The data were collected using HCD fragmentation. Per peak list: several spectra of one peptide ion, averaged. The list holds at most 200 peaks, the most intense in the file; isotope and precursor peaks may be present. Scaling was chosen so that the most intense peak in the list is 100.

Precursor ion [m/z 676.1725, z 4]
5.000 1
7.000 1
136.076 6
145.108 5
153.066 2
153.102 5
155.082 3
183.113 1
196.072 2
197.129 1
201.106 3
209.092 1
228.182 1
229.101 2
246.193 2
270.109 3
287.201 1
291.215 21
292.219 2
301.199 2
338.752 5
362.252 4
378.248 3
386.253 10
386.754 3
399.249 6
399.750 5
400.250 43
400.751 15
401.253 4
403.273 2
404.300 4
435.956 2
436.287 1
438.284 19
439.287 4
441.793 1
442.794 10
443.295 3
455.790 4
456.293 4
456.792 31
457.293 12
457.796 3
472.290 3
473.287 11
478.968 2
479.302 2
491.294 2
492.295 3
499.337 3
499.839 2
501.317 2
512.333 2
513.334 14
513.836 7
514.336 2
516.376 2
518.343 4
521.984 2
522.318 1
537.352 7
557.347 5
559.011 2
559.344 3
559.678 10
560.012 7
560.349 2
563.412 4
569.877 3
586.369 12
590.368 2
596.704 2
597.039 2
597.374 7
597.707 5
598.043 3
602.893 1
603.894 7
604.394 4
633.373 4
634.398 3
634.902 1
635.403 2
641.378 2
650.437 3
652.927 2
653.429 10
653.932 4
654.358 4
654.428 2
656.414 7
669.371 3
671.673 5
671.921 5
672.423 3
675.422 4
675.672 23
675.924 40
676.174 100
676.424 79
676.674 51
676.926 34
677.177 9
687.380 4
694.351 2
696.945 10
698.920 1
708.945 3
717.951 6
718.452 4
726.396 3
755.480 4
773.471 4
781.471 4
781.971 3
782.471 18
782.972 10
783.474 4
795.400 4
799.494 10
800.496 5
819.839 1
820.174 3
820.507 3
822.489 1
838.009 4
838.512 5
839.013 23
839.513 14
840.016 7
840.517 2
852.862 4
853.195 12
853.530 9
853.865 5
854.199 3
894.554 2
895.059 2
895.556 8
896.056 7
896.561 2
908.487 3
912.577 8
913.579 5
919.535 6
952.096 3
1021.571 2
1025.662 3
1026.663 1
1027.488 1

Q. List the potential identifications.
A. [+144.1021]-VK[+144.1021]GPEIIIEEVK[+144.1021]EEIK[+144.1021]K[+144.1021]
Match probability: 99%
Could also be: none

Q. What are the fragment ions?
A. 145.108 intact tag; 155.082 internal GP; 287.201 b_3^2; 291.215 y_1; 292.219 y_1+i; 338.752 y_3^2; 400.250 b_5^2; 400.751 b_5^2+i; 401.253 b_5^2+2i; 403.273 y_4^2; 435.956 y_7^3; 436.287 y_7^3+i; 456.792 b_6^2; 457.293 b_6^2+i; 457.796 b_6^2+2i; 478.968 y_8^3; 479.302 y_8^3+i; 501.317 internal EVK[+144.1021]; 513.334 b_7^2; 513.836 b_7^2+i; 514.336 b_7^2+2i; 516.376 b_2; 521.984 y_9^3; 522.318 y_9^3+i; 559.678 y_10^3; 560.012 y_10^3+i; 560.349 y_10^3+2i; 563.412 y_2; 569.877 b_8^2; 597.374 y_11^3; 597.707 y_11^3+i; 598.043 y_11^3+2i; 603.894 y_6^2; 604.394 y_6^2+i; 634.398 b_9^2; 634.902 b_9^2+i; 635.403 b_9^2+2i; 653.429 y_7^2; 653.932 y_7^2+i; 654.428 y_7^2+2i; 671.673 p-H2O^4; 671.921 p-NH3^4; 676.174 p^4; 676.424 p^4+i; 676.674 p^4+2i; 676.926 p^4+3i; 698.920 b_10^2; 708.945 y_8-H2O^2; 717.951 y_8^2; 718.452 y_8^2+i; 773.471 y_9-H2O^2; 782.471 y_9^2; 782.972 y_9^2+i; 783.474 y_9^2+2i; 799.494 b_5; 800.496 b_5+i; 820.174 y_16^3; 820.507 y_16^3+i; 839.013 y_10^2; 839.513 y_10^2+i; 840.016 y_10^2+2i; 840.517 y_10^2+3i; 895.556 y_11^2; 896.056 y_11^2+i; 896.561 y_11^2+2i; 912.577 b_6; 913.579 b_6+i; 952.096 y_12^2; 1025.662 b_7; 1026.663 b_7+i

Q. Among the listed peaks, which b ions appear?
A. b2, b3, b5, b6, b7, b8, b9 and b10.

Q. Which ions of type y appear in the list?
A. y1, y2, y3, y4, y6, y7, y8, y9, y10, y11, y12 and y16.